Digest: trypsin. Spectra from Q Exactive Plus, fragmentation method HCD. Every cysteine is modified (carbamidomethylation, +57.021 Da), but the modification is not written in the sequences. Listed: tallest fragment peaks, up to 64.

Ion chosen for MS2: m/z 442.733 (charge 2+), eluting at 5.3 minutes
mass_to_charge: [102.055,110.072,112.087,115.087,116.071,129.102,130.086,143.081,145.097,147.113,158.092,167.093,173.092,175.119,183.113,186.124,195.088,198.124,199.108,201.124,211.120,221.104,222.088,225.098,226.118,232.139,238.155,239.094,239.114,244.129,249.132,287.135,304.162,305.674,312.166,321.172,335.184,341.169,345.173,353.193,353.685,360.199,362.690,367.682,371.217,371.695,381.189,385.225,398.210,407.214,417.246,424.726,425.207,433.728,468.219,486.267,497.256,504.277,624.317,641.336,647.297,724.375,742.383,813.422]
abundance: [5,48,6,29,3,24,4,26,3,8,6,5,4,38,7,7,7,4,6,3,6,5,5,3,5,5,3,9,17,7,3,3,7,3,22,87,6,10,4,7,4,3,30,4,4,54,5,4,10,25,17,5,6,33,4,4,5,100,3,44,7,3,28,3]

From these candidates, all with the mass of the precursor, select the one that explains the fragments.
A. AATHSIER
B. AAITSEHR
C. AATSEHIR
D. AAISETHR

Candidate A, AATHSIER.

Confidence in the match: firm, 99%
Interpreted peaks: 175.12 is y1 | 304.16 is y2 | 417.25 is y3 | 504.28 is y4 | 641.34 is y5 | 321.17 is y5(2+) | 742.38 is y6 | 371.70 is y6(2+) | 813.42 is y7 | 407.21 is y7(2+) | 143.08 is b2 | 244.13 is b3 | 381.19 is b4 | 468.22 is b5 | 158.09 is y1-17 | 287.14 is y2-17 | 486.27 is y4-18 | 312.17 is y5-18(2+) | 724.38 is y6-18 | 362.69 is y6-18(2+) | 398.21 is y7-18(2+) | 226.12 is b3-18 | 115.09 is a2 | 353.19 is a4 | 433.73 is prec-18(2+) | 145.10 is AT-28 internal | 173.09 is AT internal | 183.11 is SI-18 internal | 201.12 is SI internal | 211.12 is TH-28 internal | 221.10 is TH-18 internal | 225.10 is HS internal | 239.11 is TH internal | 102.06 is immonium E | 110.07 is immonium H | 112.09 is immonium R-17